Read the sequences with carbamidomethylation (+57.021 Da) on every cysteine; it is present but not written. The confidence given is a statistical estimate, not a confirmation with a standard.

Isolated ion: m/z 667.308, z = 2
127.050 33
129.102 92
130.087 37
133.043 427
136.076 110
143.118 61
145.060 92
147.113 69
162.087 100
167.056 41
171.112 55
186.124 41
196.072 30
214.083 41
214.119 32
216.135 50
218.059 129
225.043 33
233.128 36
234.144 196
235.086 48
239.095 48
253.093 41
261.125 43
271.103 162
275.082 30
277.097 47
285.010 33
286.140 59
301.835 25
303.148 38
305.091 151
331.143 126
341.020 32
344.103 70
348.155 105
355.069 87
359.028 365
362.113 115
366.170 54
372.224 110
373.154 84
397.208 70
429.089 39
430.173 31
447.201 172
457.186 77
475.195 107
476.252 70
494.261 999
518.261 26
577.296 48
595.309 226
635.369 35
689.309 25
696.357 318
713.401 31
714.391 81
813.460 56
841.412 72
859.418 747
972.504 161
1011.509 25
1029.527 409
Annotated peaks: 147.113 -> y1+, 234.144 -> y2+, 397.208 -> y3+, 494.261 -> y4+, 595.309 -> y5+, 696.357 -> y6+, 859.418 -> y7+, 972.504 -> y8+, 1029.527 -> y9+, 145.060 -> b2+, 305.091 -> b3+, 362.113 -> b4+, 475.195 -> b5+, 129.102 -> y1-H2O+, 130.087 -> y1-NH3+, 216.135 -> y2-H2O+, 476.252 -> y4-H2O+, 577.296 -> y5-H2O+, 841.412 -> y7-H2O+, 1011.509 -> y9-H2O+, 127.050 -> b2-H2O+, 344.103 -> b4-H2O+, 457.186 -> b5-H2O+, 277.097 -> a3+, 447.201 -> a5+, 143.118 -> internal-GL-CO, 171.112 -> internal-GL, 218.059 -> internal-GC, 233.128 -> internal-PY-CO, 261.125 -> internal-PY, 275.082 -> internal-GCG, 331.143 -> internal-CGL, 348.155 -> internal-PYS, 133.043 -> immonium C(cam), 136.076 -> immonium Y
Ranked matches:
#1 SGCGLYTTPYSK 0.99
Formula: C58H88N14O20S | Bond coverage: 10 of 11 | Protein match: Protein phosphatase PP2A regulatory subunit A (SMACR_01919, A0A8S8ZHQ9) | Species: Sordaria macrospora | Cleavage: one end was not made by the enzyme | Order taken from the database: S1-G2

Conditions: In terms of species, the sample is from Sordaria macrospora. The sample: strain: R19027 (wild type); genotype: wild type; genome: PRJNA391581; material: mycelium; time: 7 days; medium: BMM liquid medium; method: trypsin digestion, pH 8. Proteolysis: trypsin.